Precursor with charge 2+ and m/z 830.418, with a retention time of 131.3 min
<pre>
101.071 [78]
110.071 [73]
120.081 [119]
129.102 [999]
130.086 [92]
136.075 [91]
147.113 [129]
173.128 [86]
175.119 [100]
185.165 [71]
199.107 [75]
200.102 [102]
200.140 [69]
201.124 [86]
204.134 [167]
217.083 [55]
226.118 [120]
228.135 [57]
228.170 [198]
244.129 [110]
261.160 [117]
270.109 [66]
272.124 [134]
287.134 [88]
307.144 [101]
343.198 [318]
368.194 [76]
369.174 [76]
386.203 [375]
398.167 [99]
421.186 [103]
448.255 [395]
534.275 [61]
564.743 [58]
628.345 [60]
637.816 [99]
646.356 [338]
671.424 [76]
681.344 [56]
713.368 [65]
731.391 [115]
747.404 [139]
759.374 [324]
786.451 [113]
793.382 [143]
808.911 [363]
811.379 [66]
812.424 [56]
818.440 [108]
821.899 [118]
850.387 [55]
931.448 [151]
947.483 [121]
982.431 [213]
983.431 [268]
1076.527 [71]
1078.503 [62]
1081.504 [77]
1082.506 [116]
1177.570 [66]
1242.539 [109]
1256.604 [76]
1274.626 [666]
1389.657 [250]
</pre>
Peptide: [+43.0058]-VKDPTEEATPTPFGK (0.99)
PTMs: carbamylation on the N-terminus | Formula: C73H114N18O26 | Calculated mass: 1658.8152 Da | From protein: Rab3 GTPase-activating protein non-catalytic subunit (RAB3GAP2, Q9H2M9) | Position in protein: 1234-1248 | Protein's organism: Homo sapiens
Annotation:
147.113,y1 +K
204.134,y2 +G
448.255,y4 +PF
646.356,y6 +PT
747.404,y7 +T
818.440,y8 +A
947.483,y9 +E
1076.527,y10 +E
1177.570,y11 +T
1274.626,y12 +P
637.816,y12²⁺
1389.657,y13 +D
759.374,y14²⁺ +K
386.203,b3 +[+43.0058]-VKD
129.102,y1-H2O
130.086,y1-NH3
628.345,y6-H2O
368.194,b3-H2O
369.174,b3-NH3
821.899,prec-NH3²⁺
199.107,int(PT)
244.129,int(KD)
120.081,immonium F

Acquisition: The sample under study is from Homo sapiens. The sample: material: cell line; strain: SNU119. Proteins were subjected to digestion with trypsin. Fragmentation | HCD.